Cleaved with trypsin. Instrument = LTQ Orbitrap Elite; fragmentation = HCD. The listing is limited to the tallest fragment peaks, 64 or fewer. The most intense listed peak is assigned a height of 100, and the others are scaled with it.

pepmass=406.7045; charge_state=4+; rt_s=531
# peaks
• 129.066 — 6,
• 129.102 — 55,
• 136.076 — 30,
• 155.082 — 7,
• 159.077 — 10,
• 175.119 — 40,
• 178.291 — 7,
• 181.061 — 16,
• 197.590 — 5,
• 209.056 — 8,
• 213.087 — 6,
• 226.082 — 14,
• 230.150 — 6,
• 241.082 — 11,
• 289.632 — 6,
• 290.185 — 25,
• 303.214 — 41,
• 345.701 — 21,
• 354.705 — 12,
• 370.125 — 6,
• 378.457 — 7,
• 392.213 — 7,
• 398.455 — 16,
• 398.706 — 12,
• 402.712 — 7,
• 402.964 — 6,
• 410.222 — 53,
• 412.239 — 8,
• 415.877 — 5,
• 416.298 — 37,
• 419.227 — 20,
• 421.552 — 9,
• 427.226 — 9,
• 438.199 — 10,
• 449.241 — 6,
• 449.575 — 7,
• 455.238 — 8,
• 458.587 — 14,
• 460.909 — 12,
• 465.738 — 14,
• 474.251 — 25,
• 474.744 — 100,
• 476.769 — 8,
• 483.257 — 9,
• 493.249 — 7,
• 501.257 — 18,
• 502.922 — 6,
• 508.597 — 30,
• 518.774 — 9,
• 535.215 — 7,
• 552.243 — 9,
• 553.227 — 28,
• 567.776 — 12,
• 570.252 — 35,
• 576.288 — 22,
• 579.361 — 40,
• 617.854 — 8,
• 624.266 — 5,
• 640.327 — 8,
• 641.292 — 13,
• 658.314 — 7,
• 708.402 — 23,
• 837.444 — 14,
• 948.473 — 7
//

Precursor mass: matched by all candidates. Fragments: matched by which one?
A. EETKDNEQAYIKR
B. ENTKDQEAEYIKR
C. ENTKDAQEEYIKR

Choice C, ENTKDAQEEYIKR.

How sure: confident, 99%
Peak assignments: y1 175.119 | y2 303.214 | y3 416.298 | y4 579.361 | y4(2+) 290.185 | y5 708.402 | y5(2+) 354.705 | y6 837.444 | y6(2+) 419.227 | y7(2+) 483.257 | y8(2+) 518.774 | y9(2+) 576.288 | y10(3+) 427.226 | y11(3+) 460.909 | y5-18(2+) 345.701 | y6-18(2+) 410.222 | y7-17 948.473 | y7-18(2+) 474.251 | y7-17(2+) 474.744 | y9-17(2+) 567.776 | b2-18 226.082 | b5-18 570.252 | b6-18 641.292 | int TK 230.150 | Y immonium 136.076